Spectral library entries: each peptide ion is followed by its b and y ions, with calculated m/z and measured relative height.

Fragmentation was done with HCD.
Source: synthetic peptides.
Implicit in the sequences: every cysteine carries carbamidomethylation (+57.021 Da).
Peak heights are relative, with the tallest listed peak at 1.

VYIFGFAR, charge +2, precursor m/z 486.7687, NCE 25
(710.398,1.000) <y6>;
(597.314,0.800) <y5>;
(263.139,0.670) <b2>;
(450.246,0.330) <y4>;
(873.462,0.160) <y7>;
(376.223,0.120) <b3>;
(355.703,0.060) <y6^2+>;
(393.224,0.030) <y3>;
(175.119,0.020) <y1>;
(437.235,0.020) <y7^2+>

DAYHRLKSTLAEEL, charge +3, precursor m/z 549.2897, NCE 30
(693.362,1.000) <b12^2+>;
(132.102,0.740) <y1>;
(757.884,0.710) <b13^2+>;
(628.841,0.610) <b11^2+>;
(593.322,0.290) <b10^2+>;
(643.295,0.080) <b5>;
(756.379,0.080) <b6>;
(261.145,0.060) <y2>;
(487.194,0.060) <b4>;
(884.474,0.050) <b7>;
(187.071,0.040) <b2>;
(536.780,0.040) <b9^2+>;
(675.356,0.030) <y6>;
(350.135,0.020) <b3>;
(442.741,0.020) <b7^2+>;
(730.399,0.020) <y12^2+>;
(574.308,0.010) <y5>;
(580.338,0.010) <y10^2+>;
(1185.637,0.010) <b10>

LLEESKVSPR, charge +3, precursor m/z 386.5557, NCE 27
(522.788,1.000) <y9^2+>;
(466.246,0.800) <y8^2+>;
(458.272,0.490) <y4>;
(359.204,0.420) <y3>;
(673.399,0.250) <y6>;
(337.203,0.220) <y6^2+>;
(401.725,0.160) <y7^2+>;
(802.442,0.150) <y7>;
(227.175,0.130) <b2>;
(586.367,0.110) <y5>;
(272.172,0.100) <y2>;
(175.119,0.050) <y1>;
(293.687,0.040) <y5^2+>;
(931.484,0.020) <y8>;
(356.218,0.010) <b3>

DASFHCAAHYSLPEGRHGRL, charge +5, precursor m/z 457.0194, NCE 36
(461.254,1.000) <y8^2+>;
(561.312,0.600) <y10^2+>;
(348.207,0.570) <y6^2+>;
(642.844,0.510) <y11^2+>;
(620.973,0.220) <y16^3+>;
(575.286,0.200) <y15^3+>;
(412.728,0.190) <y7^2+>;
(187.071,0.180) <b2>;
(307.839,0.160) <y8^3+>;
(517.796,0.150) <y9^2+>;
(474.585,0.130) <y12^3+>;
(482.283,0.100) <y4>;
(711.373,0.070) <y12^2+>;
(782.411,0.070) <y14^2+>;
(862.426,0.070) <y15^2+>;
(746.892,0.060) <y13^2+>;
(132.102,0.030) <y1>;
(345.224,0.030) <y3>;
(498.264,0.030) <y13^3+>;
(521.943,0.030) <y14^3+>;
(241.645,0.020) <y4^2+>;
(499.201,0.020) <b9^2+>;
(860.336,0.020) <b8>;
(274.103,0.010) <b3>;
(558.231,0.010) <b5>;
(646.288,0.010) <b17^3+>;
(921.501,0.010) <y8>

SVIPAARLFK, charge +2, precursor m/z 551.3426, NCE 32
(802.493,1.000) <y7>;
(401.750,0.540) <y7^2+>;
(187.108,0.310) <b2>;
(705.441,0.090) <y6>;
(915.577,0.090) <y8>;
(458.292,0.080) <y8^2+>;
(147.113,0.060) <y1>;
(634.404,0.040) <y5>;
(300.192,0.030) <b3>;
(294.181,0.010) <y2>

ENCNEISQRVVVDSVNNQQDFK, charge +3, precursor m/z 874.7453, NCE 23
(893.411,1.000) <y7>;
(931.971,1.000) <y16^2+>;
(1293.607,0.769) <y11>;
(1194.539,0.692) <y10>;
(988.513,0.654) <y17^2+>;
(665.325,0.577) <y5>;
(615.780,0.500) <b10^2+>;
(1190.072,0.423) <y20^2+>;
(1079.512,0.385) <y9>;
(1110.056,0.385) <y19^2+>;
(992.480,0.269) <y8>;
(294.181,0.231) <y2>;
(779.368,0.231) <y6>;
(865.412,0.231) <b15^2+>;
(1053.035,0.231) <y18^2+>;
(714.849,0.192) <b12^2+>;
(1392.675,0.192) <y12>;
(404.123,0.154) <b3>;
(409.208,0.154) <y3>;
(537.267,0.154) <y4>;
(147.113,0.115) <y1>;
(244.093,0.115) <b2>;
(566.246,0.115) <b9^2+>;
(647.209,0.115) <b5>;
(647.307,0.115) <y11^2+>;
(760.293,0.115) <b6>;
(772.362,0.115) <b13^2+>;
(815.878,0.115) <b14^2+>;
(824.426,0.115) <y14^2+>;
(888.455,0.115) <y15^2+>;
(518.166,0.077) <b4>;
(597.773,0.077) <y10^2+>;
(1230.553,0.077) <b10>;
(1329.622,0.077) <b11>;
(1428.690,0.077) <b12>;
(447.209,0.038) <y7^2+>;
(922.434,0.038) <b16^2+>;
(1165.027,0.038) <b20^2+>;
(1238.562,0.038) <b21^2+>

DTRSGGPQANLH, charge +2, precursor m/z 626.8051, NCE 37
(156.077,1.000) <y1>;
(984.449,0.170) <b10>;
(269.161,0.150) <y2>;
(569.292,0.150) <y11^2+>;
(400.188,0.110) <b8^2+>;
(870.406,0.110) <b9>;
(1097.533,0.080) <b11>;
(574.258,0.070) <b6>;
(799.369,0.070) <b8>;
(435.707,0.060) <b9^2+>;
(383.204,0.040) <y3>;
(336.159,0.030) <b7^2+>;
(217.082,0.020) <b2>;
(373.183,0.020) <b3>;
(454.241,0.020) <y4>;
(549.270,0.020) <b11^2+>

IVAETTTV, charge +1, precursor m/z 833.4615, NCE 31
(213.160,1.000) <b2>;
(284.197,0.710) <b3>;
(413.239,0.490) <b4>;
(219.134,0.430) <y2>;
(514.287,0.250) <b5>;
(320.182,0.150) <y3>;
(421.229,0.100) <y4>;
(615.335,0.060) <b6>;
(550.272,0.040) <y5>;
(621.309,0.040) <y6>;
(716.383,0.040) <b7>

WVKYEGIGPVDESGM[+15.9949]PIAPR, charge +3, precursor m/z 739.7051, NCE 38
(553.346,1.000) <y5>;
(272.172,0.320) <y2>;
(343.209,0.320) <y3>;
(175.119,0.170) <y1>;
(844.435,0.170) <y8>;
(757.403,0.160) <y7>;
(1088.504,0.130) <y10>;
(933.483,0.110) <b8>;
(277.176,0.100) <y5^2+>;
(456.293,0.100) <y4>;
(763.377,0.080) <b6>;
(973.477,0.080) <y9>;
(286.155,0.070) <b2>;
(577.313,0.070) <b4>;
(876.461,0.060) <b7>;
(700.381,0.050) <y6>;
(706.356,0.040) <b5>;
(1187.573,0.030) <y11>;
(414.250,0.010) <b3>